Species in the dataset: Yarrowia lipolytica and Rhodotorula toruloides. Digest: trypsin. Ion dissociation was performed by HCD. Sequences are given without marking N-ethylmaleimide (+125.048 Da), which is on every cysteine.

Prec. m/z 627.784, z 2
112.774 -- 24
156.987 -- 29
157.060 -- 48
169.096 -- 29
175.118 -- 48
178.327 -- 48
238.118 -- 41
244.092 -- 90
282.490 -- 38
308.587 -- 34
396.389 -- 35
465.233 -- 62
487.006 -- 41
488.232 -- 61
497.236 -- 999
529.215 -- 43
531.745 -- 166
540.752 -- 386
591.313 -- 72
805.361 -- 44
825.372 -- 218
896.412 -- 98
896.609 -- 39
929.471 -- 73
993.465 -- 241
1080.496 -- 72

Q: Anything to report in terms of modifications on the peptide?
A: Yes; oxidation on M7.

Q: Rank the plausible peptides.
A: SSSPASM[Oxidation]TDSLR
How sure: high

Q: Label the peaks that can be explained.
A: 157.060 = b2-H2O | 169.096 = internal PA | 175.118 = y1 | 244.092 = b3-H2O | 488.232 = y9-H2O++ | 497.236 = y9++ | 531.745 = y10-H2O++ | 540.752 = y10++ | 591.313 = y5 | 825.372 = y7 | 896.412 = y8 | 929.471 = y9-CH4SO | 993.465 = y9 | 1080.496 = y10

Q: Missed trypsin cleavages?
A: No missed cleavages.

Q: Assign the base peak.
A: That peak, m/z 497.236, is y9++: the last 9 residues (PASMTDSLR), charge 2+.

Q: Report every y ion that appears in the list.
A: y1, y5, y7, y8, y9 and y10.